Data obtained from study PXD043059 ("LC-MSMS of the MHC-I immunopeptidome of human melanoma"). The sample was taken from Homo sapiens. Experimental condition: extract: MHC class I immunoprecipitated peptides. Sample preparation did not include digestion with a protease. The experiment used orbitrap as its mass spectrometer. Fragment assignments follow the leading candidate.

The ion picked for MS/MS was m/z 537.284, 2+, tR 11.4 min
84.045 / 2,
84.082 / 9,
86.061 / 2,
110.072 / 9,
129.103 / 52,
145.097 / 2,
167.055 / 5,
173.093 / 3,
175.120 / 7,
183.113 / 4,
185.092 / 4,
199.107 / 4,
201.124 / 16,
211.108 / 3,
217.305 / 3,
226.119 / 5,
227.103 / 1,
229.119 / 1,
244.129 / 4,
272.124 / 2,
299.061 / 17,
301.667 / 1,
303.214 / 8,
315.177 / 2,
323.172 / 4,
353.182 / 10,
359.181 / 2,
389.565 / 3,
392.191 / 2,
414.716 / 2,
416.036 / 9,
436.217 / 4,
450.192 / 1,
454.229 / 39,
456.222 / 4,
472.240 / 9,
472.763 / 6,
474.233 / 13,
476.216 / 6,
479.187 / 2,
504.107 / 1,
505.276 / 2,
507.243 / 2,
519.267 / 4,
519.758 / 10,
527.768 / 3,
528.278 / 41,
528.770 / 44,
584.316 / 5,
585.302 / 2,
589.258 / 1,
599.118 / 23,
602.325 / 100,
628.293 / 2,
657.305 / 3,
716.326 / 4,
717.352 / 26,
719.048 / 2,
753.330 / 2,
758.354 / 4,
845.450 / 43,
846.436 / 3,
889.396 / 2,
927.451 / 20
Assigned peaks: 84.045 [E-H2O immonium] | 84.082 [K-NH3 immonium] | 129.103 [y1-H2O+] | 185.092 [PS internal] | 201.124 [a2+] | 211.108 [b2-H2O+] | 229.119 [b2+] | 244.129 [KD internal] | 301.667 [y5++] | 303.214 [y2+] | 359.181 [y6++] | 414.716 [y7-NH3++] | 454.229 [b4-H2O+] | 456.222 [PSDR internal] | 472.240 [b4+] | 472.763 [y8++] | 505.276 [y4+] | 528.278 [precursor-H2O++] | 528.770 [precursor-NH3++] | 584.316 [y5-H2O+] | 585.302 [y5-NH3+] | 602.325 [y5+] | 717.352 [y6+] | 845.450 [y7+] | 927.451 [b8+]
Top candidate: EVKDPSDRK (confident)
Mods: none
Formula: C44H76N14O17
Theoretical neutral mass: 1072.5513 Da
Share of listed intensity explained: 71%
Bond coverage: 7 of 8
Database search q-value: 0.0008
From protein: Zinc finger CCCH domain-containing protein 18 (ZC3H18, Q86VM9)
Position in protein: 209-217
Residues the ladder does not order: S6-D7